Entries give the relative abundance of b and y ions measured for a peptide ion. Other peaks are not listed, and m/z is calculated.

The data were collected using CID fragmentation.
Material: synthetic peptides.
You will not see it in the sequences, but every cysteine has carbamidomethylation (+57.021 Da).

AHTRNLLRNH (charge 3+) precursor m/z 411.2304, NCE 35
mz=156.077 | I=84 | ann=y1
mz=209.103 | I=325 | ann=b2
mz=233.630 | I=19 | ann=b4 2+
mz=270.120 | I=23 | ann=y2
mz=270.156 | I=23 | ann=y4 2+
mz=290.651 | I=46 | ann=b5 2+
mz=310.151 | I=14 | ann=b3
mz=326.698 | I=10 | ann=y5 2+
mz=347.193 | I=131 | ann=b6 2+
mz=383.720 | I=30 | ann=y6 2+
mz=403.735 | I=25 | ann=b7 2+
mz=426.221 | I=74 | ann=y3
mz=461.770 | I=55 | ann=y7 2+
mz=466.252 | I=6 | ann=b4
mz=481.786 | I=75 | ann=b8 2+
mz=512.294 | I=999 | ann=y8 2+
mz=538.807 | I=345 | ann=b9 2+
mz=539.305 | I=559 | ann=y4
mz=580.295 | I=73 | ann=b5
mz=580.823 | I=73 | ann=y9 2+
mz=652.389 | I=14 | ann=y5
mz=693.379 | I=18 | ann=b6
mz=766.432 | I=16 | ann=y6
mz=806.463 | I=2 | ann=b7

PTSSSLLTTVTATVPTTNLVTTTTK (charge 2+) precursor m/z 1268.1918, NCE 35
mz=373.172 | I=1 | ann=b4
mz=450.256 | I=9 | ann=y4
mz=460.204 | I=3 | ann=b5
mz=551.304 | I=42 | ann=y5
mz=573.288 | I=13 | ann=b6
mz=638.361 | I=7 | ann=y12 2+
mz=650.372 | I=26 | ann=y6
mz=686.372 | I=40 | ann=b7
mz=724.404 | I=3 | ann=y14 2+
mz=763.456 | I=12 | ann=y7
mz=787.420 | I=55 | ann=b8
mz=824.462 | I=6 | ann=y16 2+
mz=877.499 | I=17 | ann=y8
mz=888.467 | I=25 | ann=b9
mz=925.509 | I=18 | ann=y18 2+
mz=978.547 | I=12 | ann=y9
mz=987.536 | I=48 | ann=b10
mz=1038.594 | I=6 | ann=y20 2+
mz=1079.594 | I=19 | ann=y10
mz=1088.583 | I=47 | ann=b11
mz=1125.626 | I=18 | ann=y22 2+
mz=1159.620 | I=74 | ann=b12
mz=1176.647 | I=999 | ann=y11
mz=1219.665 | I=5 | ann=y24 2+
mz=1260.668 | I=1 | ann=b13
mz=1275.715 | I=49 | ann=y12
mz=1359.737 | I=43 | ann=b14
mz=1376.763 | I=317 | ann=y13
mz=1447.800 | I=146 | ann=y14
mz=1456.789 | I=1 | ann=b15
mz=1548.848 | I=357 | ann=y15
mz=1557.837 | I=4 | ann=b16
mz=1647.916 | I=91 | ann=y16
mz=1658.885 | I=2 | ann=b17
mz=1748.964 | I=68 | ann=y17
mz=1772.928 | I=2 | ann=b18
mz=1850.012 | I=56 | ann=y18
mz=1886.012 | I=6 | ann=b19
mz=1963.096 | I=24 | ann=y19
mz=1985.080 | I=9 | ann=b20

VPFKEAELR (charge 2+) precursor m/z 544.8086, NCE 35
mz=175.119 | I=70 | ann=y1
mz=197.128 | I=36 | ann=b2
mz=288.203 | I=361 | ann=y2
mz=301.171 | I=18 | ann=b5 2+
mz=344.197 | I=45 | ann=b3
mz=373.214 | I=88 | ann=y6 2+
mz=401.211 | I=13 | ann=b7 2+
mz=417.246 | I=68 | ann=y3
mz=446.748 | I=221 | ann=y7 2+
mz=472.292 | I=85 | ann=b4
mz=488.283 | I=999 | ann=y4
mz=495.274 | I=700 | ann=y8 2+
mz=601.334 | I=44 | ann=b5
mz=617.325 | I=264 | ann=y5
mz=672.372 | I=22 | ann=b6
mz=745.420 | I=171 | ann=y6
mz=801.414 | I=354 | ann=b7
mz=892.489 | I=212 | ann=y7
mz=914.498 | I=43 | ann=b8
mz=989.541 | I=39 | ann=y8

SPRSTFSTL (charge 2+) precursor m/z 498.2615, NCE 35
mz=185.092 | I=49 | ann=b2
mz=233.150 | I=518 | ann=y2
mz=265.140 | I=10 | ann=b5 2+
mz=320.182 | I=154 | ann=y3
mz=338.674 | I=200 | ann=b6 2+
mz=341.193 | I=136 | ann=b3
mz=382.190 | I=79 | ann=b7 2+
mz=406.219 | I=513 | ann=y7 2+
mz=428.225 | I=79 | ann=b4
mz=432.714 | I=999 | ann=b8 2+
mz=454.745 | I=136 | ann=y8 2+
mz=467.250 | I=204 | ann=y4
mz=529.273 | I=308 | ann=b5
mz=568.298 | I=17 | ann=y5
mz=655.330 | I=59 | ann=y6
mz=676.341 | I=933 | ann=b6
mz=763.373 | I=907 | ann=b7
mz=811.431 | I=29 | ann=y7
mz=864.421 | I=662 | ann=b8
mz=908.484 | I=4 | ann=y8

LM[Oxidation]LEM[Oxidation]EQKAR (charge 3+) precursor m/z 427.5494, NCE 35
mz=175.119 | I=9 | ann=y1
mz=187.629 | I=2 | ann=y3 2+
mz=246.156 | I=17 | ann=y2
mz=251.658 | I=17 | ann=y4 2+
mz=261.127 | I=80 | ann=b2
mz=374.211 | I=40 | ann=b3
mz=374.251 | I=40 | ann=y3
mz=389.697 | I=127 | ann=y6 2+
mz=454.219 | I=120 | ann=y7 2+
mz=502.310 | I=35 | ann=y4
mz=503.253 | I=20 | ann=b4
mz=510.761 | I=999 | ann=y8 2+
mz=518.246 | I=3 | ann=b8 2+
mz=553.765 | I=19 | ann=b9 2+
mz=584.278 | I=385 | ann=y9 2+
mz=631.352 | I=10 | ann=y5
mz=650.289 | I=2 | ann=b5
mz=778.388 | I=7 | ann=y6
mz=779.331 | I=9 | ann=b6
mz=907.390 | I=3 | ann=b7
mz=907.430 | I=3 | ann=y7
mz=1035.485 | I=1 | ann=b8

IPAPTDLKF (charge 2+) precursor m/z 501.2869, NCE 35
mz=166.086 | I=80 | ann=y1
mz=211.144 | I=70 | ann=b2
mz=261.650 | I=2 | ann=y4 2+
mz=282.181 | I=72 | ann=b3
mz=294.181 | I=50 | ann=y2
mz=312.174 | I=3 | ann=y5 2+
mz=360.700 | I=58 | ann=y6 2+
mz=379.234 | I=7 | ann=b4
mz=396.219 | I=95 | ann=y7 2+
mz=407.265 | I=341 | ann=y3
mz=418.747 | I=92 | ann=b8 2+
mz=444.745 | I=999 | ann=y8 2+
mz=480.282 | I=31 | ann=b5
mz=522.292 | I=7 | ann=y4
mz=595.309 | I=406 | ann=b6
mz=623.340 | I=19 | ann=y5
mz=708.393 | I=163 | ann=b7
mz=720.393 | I=252 | ann=y6
mz=791.430 | I=190 | ann=y7
mz=836.488 | I=110 | ann=b8
mz=888.483 | I=96 | ann=y8

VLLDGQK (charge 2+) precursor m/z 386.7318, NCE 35
mz=147.113 | I=3 | ann=y1
mz=213.160 | I=413 | ann=b2
mz=275.171 | I=1 | ann=y2
mz=326.244 | I=20 | ann=b3
mz=332.193 | I=25 | ann=y3
mz=337.198 | I=9 | ann=y6 2+
mz=441.271 | I=12 | ann=b4
mz=447.220 | I=70 | ann=y4
mz=498.292 | I=1 | ann=b5
mz=560.304 | I=999 | ann=y5
mz=626.351 | I=6 | ann=b6
mz=673.388 | I=60 | ann=y6